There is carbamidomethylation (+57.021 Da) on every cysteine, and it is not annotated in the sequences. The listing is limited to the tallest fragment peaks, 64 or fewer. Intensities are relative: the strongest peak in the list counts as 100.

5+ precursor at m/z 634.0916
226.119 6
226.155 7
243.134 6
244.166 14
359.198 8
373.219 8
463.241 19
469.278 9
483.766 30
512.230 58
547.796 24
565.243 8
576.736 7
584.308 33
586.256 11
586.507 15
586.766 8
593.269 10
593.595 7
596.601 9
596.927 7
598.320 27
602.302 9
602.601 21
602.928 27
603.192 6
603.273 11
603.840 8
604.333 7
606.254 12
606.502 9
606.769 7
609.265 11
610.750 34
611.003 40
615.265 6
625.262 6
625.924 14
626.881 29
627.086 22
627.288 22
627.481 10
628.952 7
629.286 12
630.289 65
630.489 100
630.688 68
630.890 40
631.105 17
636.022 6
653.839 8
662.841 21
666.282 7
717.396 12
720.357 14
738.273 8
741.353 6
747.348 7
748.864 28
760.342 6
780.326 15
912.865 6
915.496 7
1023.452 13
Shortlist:
1. QPREDGNEEDKENQGDETQGQQPPQRR via the M+1 peak - 0.90
Modified residues: none; Formula: C124H197N45O53; Cleavages seen: 8 of 26; Protein's organism: Homo sapiens; Stretches of unproven order: Q1-P2, R3-E8, E9-Q14, G20-R27
Peak assignments: 226.119 = b2 | 483.766 = y8(2+) | 547.796 = y9(2+) | 576.736 = b10-H2O(2+) | 598.320 = y10(2+) | 609.265 = b5-NH3 | 630.289 = precursor-H2O(5+) | 630.489 = precursor-NH3(5+) | 630.688 = precursor-NH3(5+) isotope | 630.890 = precursor-NH3(5+) 2nd isotope | 653.839 = y11-H2O(2+) | 662.841 = y11(2+) | 666.282 = b6-NH3 | 720.357 = y12(2+) | 747.348 = y19(3+) | 748.864 = y13(2+) | 780.326 = b7-NH3 | 912.865 = b16-NH3(2+)

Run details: The sample comes from Homo sapiens. The study assesses the reproducibility of HAMMOC (hydroxy acid modified metal oxide chromatography) phosphopeptide enrichment combined with single-shot label-free LC-MS/MS. Tryptic digests of the colorectal cancer cell line HCT116 (500 µg peptide input) were enriched in replicate and each enrichment was injected twice. Conditions of this sample: strain: HCT116; material: cultured cells; health: colorectal cancer; extract: HAMMOC TiO2 phosphopeptide enrichment; method: single-shot label-free LC-MS/MS, Q Exactive; peptide input: 500 µg. Cleavage enzyme: trypsin. Peptide fragmentation: HCD.